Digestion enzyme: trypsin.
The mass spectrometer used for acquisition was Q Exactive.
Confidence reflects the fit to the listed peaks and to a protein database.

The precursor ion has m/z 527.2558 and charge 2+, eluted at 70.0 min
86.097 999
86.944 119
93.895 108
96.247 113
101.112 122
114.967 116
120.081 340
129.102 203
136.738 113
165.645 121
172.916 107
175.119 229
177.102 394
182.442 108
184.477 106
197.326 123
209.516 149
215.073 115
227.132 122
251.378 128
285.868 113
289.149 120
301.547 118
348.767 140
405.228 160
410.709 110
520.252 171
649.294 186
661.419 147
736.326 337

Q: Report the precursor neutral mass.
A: With 1.00728 as the proton mass, (m/z − 1.00728) × 2 = 1052.497 Da.

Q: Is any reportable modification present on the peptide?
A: Modifications to report: none.

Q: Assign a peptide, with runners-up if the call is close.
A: GFISEDMVR - almost certain, 99%

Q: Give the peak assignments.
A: 86.10 [L/I immonium]; 120.08 [F immonium]; 175.12 [y1]; 177.10 [a2]; 405.23 [y3]; 520.25 [y4]; 649.29 [b6]; 736.33 [y6]

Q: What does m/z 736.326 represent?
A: The annotation at m/z 736.326 is y6, which stands for the last 6 residues (SEDMVR), charge 1+.